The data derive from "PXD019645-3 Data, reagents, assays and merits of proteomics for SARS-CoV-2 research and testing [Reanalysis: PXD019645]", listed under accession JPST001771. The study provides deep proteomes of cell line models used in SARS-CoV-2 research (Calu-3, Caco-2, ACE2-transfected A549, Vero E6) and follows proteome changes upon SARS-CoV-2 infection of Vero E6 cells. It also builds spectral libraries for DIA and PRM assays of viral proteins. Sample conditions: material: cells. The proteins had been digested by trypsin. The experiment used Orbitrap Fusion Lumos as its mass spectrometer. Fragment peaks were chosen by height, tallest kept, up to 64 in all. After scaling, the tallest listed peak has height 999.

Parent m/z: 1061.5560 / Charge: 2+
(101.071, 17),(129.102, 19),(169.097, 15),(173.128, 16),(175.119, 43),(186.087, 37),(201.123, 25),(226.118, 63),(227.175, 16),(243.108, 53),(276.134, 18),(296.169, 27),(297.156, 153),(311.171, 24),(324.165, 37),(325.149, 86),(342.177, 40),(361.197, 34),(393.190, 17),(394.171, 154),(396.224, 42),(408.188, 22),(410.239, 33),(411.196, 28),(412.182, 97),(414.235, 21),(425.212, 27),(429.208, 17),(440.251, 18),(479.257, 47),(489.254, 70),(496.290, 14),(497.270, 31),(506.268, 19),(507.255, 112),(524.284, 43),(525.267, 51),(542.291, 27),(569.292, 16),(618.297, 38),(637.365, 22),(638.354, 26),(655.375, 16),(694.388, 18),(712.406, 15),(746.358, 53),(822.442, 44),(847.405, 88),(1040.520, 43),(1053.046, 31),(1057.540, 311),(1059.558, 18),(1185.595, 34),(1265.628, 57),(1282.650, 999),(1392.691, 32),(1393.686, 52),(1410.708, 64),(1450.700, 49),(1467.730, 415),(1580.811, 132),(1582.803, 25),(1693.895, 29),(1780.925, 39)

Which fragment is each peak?
ion	m/z
y1+	175.12
y2+	361.20
y3+	489.25
y4+	618.30
y5+	746.36
y6+	847.41
y8+	1057.54
y9+	1185.60
y10+	1282.65
y11+	1410.71
y12+	1467.73
y13+	1580.81
y14+	1693.90
y15+	1780.93
b2+	186.09
b3+	243.11
b4+	342.18
b5+	429.21
b6+	542.29
b7+	655.38
y8-NH3+	1040.52
y10-NH3+	1265.63
y11-H2O+	1392.69
y11-NH3+	1393.69
y12-NH3+	1450.70
b4-H2O+	324.17
b4-NH3+	325.15
b5-H2O+	411.20
b5-NH3+	412.18
b6-H2O+	524.28
b6-NH3+	525.27
b7-H2O+	637.37
b7-NH3+	638.35
b8-H2O+	694.39
b9-H2O+	822.44
a1+	101.07
precursor-NH3++	1053.05
int(SL-CO)	173.13
int(SL)	201.12
int(QP)	226.12
int(LL)	227.18
int(LGQP)	396.22
int(QPLT)	440.25
int(PLTQE)	569.29

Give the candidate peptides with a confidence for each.
QGGVSLLGQPQPLTQEQWR - 99%